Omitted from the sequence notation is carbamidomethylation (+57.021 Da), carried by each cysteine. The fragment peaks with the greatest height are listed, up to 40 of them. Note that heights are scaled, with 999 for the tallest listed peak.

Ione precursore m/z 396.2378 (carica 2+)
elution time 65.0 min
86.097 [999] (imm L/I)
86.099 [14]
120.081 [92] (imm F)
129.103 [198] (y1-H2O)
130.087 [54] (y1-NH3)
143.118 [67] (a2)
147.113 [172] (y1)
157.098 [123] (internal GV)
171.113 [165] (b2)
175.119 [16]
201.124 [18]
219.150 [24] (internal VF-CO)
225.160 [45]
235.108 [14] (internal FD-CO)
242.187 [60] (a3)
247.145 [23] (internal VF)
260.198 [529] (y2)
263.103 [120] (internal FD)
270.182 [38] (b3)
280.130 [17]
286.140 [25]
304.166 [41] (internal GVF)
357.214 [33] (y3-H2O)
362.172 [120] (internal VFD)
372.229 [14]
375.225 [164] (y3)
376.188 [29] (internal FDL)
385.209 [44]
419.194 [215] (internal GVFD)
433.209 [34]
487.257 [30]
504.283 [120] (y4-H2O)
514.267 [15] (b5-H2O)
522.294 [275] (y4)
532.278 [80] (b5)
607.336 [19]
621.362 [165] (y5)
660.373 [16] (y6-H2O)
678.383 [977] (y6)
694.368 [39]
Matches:
1. IGVFDLK, 99%
Mods: none | Mass error: +2.7 ppm | Matched intensity: 94% | Bond coverage: 6 of 6 | Protein: Delta(14)-sterol reductase LBR (Lbr, G3GRA0) | Location: 382-388 | Precursor neutral mass: 790.461 Da

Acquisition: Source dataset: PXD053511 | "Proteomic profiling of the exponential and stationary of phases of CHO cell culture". Sample origin: Cricetulus griseus. The enzyme used for digestion was trypsin. For these measurements the instrument was Orbitrap Eclipse and fragmentation was done by HCD.